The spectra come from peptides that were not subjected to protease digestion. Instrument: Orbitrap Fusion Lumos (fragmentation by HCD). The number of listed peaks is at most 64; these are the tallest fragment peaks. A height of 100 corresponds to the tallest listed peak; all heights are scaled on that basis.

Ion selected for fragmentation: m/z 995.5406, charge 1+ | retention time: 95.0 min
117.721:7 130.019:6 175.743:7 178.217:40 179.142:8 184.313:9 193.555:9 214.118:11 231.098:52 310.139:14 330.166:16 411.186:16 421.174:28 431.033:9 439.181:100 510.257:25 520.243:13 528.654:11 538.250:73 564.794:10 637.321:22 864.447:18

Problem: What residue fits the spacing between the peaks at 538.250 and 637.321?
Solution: Delta = 99.071; match: valine (V) (residue mass 99.068).

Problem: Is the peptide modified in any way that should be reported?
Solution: Yes, it carries cyclisation to pyroglutamate on the N-terminus.

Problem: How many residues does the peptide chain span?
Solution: Residues: 9.

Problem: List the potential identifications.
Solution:
- [-17.0265]-QPTEVVNIL | 99%

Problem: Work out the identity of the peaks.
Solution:
310.139  b3
439.181  b4
538.250  b5
637.321  b6
864.447  b8
421.174  b4-H2O
520.243  b5-H2O
411.186  a4
510.257  a5
214.118  int. VN
231.098  int. TE
330.166  int. TEV

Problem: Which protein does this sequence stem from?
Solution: Proline and serine-rich protein 1 (PROSER1, Q86XN7), residues 66 to 74.

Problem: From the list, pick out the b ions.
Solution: b3, b4, b5, b6 and b8.

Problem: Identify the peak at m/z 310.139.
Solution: m/z 310.139 is due to b3, that is, the first 3 residues (QPT), charge 1+.